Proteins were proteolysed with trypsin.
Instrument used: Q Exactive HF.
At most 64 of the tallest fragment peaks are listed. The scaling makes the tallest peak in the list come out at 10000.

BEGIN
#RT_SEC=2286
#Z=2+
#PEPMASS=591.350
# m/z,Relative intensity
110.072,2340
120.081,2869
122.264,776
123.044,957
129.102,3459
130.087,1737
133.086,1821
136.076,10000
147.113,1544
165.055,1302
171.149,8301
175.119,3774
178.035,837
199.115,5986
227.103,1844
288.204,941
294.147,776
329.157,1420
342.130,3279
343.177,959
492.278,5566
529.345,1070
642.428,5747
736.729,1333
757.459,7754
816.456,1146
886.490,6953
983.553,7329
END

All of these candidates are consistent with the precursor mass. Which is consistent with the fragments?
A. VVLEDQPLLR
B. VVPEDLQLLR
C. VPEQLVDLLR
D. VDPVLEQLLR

Choice B, VVPEDLQLLR. b and y ions that find a matching peak: 4 for A, 8 for B, 2 for C and 3 for D.

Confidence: 0.99
Annotation: 175.12: y1; 288.20: y2; 529.35: y4; 642.43: y5; 757.46: y6; 886.49: y7; 983.55: y8; 492.28: y8^2+; 171.15: a2; 227.10: internal PE; 342.13: internal PED